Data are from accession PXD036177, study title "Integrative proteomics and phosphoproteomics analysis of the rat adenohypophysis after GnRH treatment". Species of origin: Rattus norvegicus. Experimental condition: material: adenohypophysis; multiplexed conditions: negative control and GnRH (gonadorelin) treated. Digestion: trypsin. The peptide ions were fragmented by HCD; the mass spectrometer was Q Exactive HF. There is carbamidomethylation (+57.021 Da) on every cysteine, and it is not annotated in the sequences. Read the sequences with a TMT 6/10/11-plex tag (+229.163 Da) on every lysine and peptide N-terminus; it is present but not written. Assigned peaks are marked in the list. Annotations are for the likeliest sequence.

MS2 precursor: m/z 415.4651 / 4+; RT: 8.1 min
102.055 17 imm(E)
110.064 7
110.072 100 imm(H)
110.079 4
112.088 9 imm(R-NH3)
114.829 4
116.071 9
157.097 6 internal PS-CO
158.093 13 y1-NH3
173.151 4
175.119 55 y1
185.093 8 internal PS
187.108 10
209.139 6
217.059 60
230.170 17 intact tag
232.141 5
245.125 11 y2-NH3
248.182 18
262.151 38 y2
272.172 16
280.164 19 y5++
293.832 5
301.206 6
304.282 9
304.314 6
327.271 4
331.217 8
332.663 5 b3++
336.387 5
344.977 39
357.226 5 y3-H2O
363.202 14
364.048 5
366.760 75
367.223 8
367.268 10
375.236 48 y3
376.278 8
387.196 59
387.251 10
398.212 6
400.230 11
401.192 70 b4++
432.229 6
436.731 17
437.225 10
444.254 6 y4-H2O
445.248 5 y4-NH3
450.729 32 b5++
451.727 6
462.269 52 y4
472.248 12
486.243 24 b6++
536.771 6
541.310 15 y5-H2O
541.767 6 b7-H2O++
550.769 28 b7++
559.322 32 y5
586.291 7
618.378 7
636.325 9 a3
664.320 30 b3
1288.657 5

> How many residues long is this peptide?
12 residues.

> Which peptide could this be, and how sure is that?
HCHHVAEPSLSR
Confidence in the match: 99%

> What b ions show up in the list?
b3, b4, b5, b6 and b7.

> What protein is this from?
F-box/LRR-repeat protein 15 (Fbxl15, D4ABB4), residues 254 to 265.